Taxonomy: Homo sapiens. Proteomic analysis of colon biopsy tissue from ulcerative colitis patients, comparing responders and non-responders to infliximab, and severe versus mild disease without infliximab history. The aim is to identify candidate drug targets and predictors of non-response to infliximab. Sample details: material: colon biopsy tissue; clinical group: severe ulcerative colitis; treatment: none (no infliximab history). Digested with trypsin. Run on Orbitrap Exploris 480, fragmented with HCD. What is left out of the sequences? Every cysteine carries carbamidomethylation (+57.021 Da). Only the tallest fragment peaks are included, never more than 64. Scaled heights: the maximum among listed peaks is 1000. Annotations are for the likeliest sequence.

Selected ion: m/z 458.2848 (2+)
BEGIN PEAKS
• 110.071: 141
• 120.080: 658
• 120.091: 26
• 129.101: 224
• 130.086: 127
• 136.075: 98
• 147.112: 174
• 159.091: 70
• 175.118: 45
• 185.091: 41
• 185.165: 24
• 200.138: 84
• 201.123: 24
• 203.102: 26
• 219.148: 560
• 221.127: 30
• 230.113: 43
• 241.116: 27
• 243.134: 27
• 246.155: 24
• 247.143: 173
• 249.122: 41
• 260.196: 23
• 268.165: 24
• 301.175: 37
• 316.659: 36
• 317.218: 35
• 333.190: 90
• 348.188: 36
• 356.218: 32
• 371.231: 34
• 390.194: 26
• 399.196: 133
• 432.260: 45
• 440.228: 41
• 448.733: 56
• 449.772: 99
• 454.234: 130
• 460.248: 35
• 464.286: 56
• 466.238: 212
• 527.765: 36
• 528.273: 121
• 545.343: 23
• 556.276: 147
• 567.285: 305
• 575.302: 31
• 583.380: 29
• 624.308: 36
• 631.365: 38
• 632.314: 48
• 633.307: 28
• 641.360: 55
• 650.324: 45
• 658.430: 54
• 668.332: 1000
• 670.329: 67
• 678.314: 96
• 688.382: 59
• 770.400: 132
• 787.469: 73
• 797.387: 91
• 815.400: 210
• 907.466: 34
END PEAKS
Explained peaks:
  129.101 y1-H2O+
  130.086 y1-NH3+
  147.112 y1+
  159.091 Imm-W
  241.116 b2-NH3+
  333.190 y2+
  371.231 b3+
  432.260 y3+
  449.772 prec-NH3++
  545.343 y4+
  583.380 b5+
  658.430 y5+
  787.469 y6+
Candidates: {"KEIIVWK": "probable, 90%"}
Precursor error: -4.2 ppm | Explained intensity: 16% | Bonds covered: 6 of 6 | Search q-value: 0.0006 | Protein match: C-X-C motif chemokine 13 (CXCL13, O43927) | Taxon: Homo sapiens | Neutral mass: 914.555 Da
Further peaks fit a co-eluting peptide: VFTTGFSR (2+, m/z 457.74): y1+ 175.118, b2+ 247.143, b3+ 348.188, y4+ 466.238, y5+ 567.285, y6+ 668.332, y7+ 815.400